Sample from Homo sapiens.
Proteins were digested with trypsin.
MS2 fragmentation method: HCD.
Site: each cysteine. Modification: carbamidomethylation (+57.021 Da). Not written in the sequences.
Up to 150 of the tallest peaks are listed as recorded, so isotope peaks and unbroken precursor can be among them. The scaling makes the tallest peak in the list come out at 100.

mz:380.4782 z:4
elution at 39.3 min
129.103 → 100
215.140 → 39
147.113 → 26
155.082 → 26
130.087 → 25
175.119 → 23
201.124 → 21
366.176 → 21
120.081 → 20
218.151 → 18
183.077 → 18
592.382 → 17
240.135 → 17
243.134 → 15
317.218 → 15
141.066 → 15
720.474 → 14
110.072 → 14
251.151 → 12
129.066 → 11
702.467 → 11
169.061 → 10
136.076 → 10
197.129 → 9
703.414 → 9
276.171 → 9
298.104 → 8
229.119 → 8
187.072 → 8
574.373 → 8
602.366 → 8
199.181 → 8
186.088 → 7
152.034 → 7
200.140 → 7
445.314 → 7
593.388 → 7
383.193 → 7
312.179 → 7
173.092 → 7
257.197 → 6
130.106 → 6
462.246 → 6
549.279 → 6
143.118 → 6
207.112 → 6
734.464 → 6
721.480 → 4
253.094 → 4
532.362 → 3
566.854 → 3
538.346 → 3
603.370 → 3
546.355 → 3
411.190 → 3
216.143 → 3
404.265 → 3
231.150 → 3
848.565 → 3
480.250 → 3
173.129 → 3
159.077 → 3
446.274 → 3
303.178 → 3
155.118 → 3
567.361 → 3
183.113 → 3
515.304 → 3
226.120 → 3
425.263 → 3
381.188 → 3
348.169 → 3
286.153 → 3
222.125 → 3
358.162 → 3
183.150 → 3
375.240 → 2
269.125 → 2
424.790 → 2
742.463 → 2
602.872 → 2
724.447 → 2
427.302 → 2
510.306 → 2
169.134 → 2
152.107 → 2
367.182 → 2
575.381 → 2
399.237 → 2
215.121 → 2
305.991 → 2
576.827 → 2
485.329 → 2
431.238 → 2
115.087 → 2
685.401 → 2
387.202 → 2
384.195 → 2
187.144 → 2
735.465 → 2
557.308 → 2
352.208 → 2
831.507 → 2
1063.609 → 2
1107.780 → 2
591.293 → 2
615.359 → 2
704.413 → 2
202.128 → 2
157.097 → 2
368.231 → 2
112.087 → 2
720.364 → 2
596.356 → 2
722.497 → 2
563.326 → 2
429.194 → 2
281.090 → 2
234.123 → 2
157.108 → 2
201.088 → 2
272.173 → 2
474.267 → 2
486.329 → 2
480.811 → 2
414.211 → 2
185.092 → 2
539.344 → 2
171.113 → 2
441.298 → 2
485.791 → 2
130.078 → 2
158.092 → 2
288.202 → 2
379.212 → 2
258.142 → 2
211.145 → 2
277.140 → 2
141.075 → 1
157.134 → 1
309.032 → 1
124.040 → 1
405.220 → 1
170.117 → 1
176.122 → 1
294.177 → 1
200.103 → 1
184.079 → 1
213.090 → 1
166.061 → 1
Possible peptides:
1. LEADLEKKFKVAK - 0.99
Calculated monoisotopic mass: 1517.8817 Da
Precursor mass error: +1.3 ppm
Intensity explained: 42%
Bonds covered: 10 of 12
Protein's organism: Homo sapiens
Observed mass: 1517.884 Da
Ion assignments: 147.11 = y1, 218.15 = y2, 317.22 = y3, 445.31 = y4, 592.38 = y5, 720.47 = y6, 848.57 = y7, 424.79 = y7^2, 352.21 = y12^4, 243.13 = b2, 429.19 = b4, 129.10 = y1-H2O, 130.09 = y1-NH3, 200.14 = y2-H2O, 201.12 = y2-NH3, 427.30 = y4-H2O, 411.19 = b4-H2O, 215.14 = a2, 358.16 = int DLE, 375.24 = int FKV, 404.27 = int KKF, 446.27 = int FKVA, 532.36 = int KKFK, 120.08 = imm(F), 130.11 = y1-H2O iso1, 202.13 = y2-NH3 iso1, 216.14 = a2 iso1, 593.39 = y5 iso1, 721.48 = y6 iso1